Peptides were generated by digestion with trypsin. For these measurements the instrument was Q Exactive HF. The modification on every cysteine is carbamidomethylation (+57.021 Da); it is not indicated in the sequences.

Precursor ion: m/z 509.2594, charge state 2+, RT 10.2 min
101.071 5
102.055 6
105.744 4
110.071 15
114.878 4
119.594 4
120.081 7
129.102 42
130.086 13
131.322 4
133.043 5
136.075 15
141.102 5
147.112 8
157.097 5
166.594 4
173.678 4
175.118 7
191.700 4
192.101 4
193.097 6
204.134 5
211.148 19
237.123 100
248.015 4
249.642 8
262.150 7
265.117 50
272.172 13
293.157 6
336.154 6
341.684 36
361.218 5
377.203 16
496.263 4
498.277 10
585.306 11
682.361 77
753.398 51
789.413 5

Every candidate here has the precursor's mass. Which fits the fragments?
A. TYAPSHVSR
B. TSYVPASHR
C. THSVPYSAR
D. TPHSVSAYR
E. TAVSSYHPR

A. Totals of matched b and y ions: 13 for A, 1 for B, 1 for C, 3 for D and 2 for E.

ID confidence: confident, 99%
Ion assignments:
| m/z | ion |
|---|---|
| 175.118 | y1 |
| 262.150 | y2 |
| 361.218 | y3 |
| 498.277 | y4 |
| 249.642 | y4(2+) |
| 585.306 | y5 |
| 293.157 | y5(2+) |
| 682.361 | y6 |
| 341.684 | y6(2+) |
| 753.398 | y7 |
| 377.203 | y7(2+) |
| 265.117 | b2 |
| 336.154 | b3 |
| 237.123 | a2 |
| 110.071 | immonium H |
| 136.075 | immonium Y |